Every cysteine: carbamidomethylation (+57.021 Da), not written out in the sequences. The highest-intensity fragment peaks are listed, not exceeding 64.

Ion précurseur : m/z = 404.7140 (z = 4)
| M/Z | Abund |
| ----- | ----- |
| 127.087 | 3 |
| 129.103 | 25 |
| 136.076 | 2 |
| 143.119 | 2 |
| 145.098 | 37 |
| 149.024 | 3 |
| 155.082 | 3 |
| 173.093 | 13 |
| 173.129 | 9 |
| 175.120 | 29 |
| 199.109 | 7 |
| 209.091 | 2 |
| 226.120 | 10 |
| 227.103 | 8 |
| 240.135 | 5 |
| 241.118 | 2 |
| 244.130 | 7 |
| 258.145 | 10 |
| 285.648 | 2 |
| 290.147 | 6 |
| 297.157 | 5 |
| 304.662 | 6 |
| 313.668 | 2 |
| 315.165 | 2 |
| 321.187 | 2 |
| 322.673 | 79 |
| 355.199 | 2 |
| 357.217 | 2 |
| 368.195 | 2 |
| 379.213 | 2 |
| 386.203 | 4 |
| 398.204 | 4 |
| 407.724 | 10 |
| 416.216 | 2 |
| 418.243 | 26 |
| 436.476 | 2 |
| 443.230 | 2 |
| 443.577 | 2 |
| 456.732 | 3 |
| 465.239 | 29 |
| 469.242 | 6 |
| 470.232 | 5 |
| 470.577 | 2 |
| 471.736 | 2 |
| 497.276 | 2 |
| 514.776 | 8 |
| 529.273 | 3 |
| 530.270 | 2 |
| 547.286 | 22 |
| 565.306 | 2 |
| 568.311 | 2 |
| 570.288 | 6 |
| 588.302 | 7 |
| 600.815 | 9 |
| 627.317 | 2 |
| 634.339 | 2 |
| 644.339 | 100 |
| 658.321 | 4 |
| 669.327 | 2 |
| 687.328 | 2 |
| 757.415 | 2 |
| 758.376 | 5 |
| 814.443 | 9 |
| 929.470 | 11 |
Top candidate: TADKATVN(deam)GLPEKDR
Conf.: 99%
Elemental formula: C67H114N20O26
Precursor mass error: +3.4 ppm
From protein: Leukocyte-associated immunoglobulin-like receptor 1 (LAIR1, Q6GTX8)
Location: 220-234
Protein's organism: Homo sapiens
Stretches of unproven order: T1-A2
Fragment matches: 644.339 -> y5 | 322.673 -> y5^2+ | 145.098 -> a2 | 465.239 -> y8^2+ | 175.120 -> y1 | 418.243 -> y3 | 547.286 -> y4 | 173.093 -> b2 | 929.470 -> y8 | 407.724 -> y7^2+ | 258.145 -> internal EK | 814.443 -> y7 | 600.815 -> y11^2+ | 514.776 -> y9^2+ | 227.103 -> internal PE | 588.302 -> b6 | 244.130 -> b5^2+ | 199.109 -> internal PE-28 | 570.288 -> b6-18 | 469.242 -> b5-18 | 290.147 -> y2 | 470.232 -> b5-17 | 240.135 -> internal EK-18 | 398.204 -> b4-18 | 386.203 -> internal ADKA | 155.082 -> b2-18 | 456.732 -> y8-17^2+ | 529.273 -> y4-18 | 627.317 -> y5-17 | 443.577 -> y12^3+ | 315.165 -> internal ADK | 209.091 -> internal PE-18 | 379.213 -> y6^2+ | 757.415 -> y6 | 285.648 -> b6-18^2+ | 355.199 -> internal PEK | 416.216 -> b4 | 313.668 -> y5-18^2+

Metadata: The sample under study is from Homo sapiens. enzyme=trypsin. For these spectra the fragmentation method was HCD.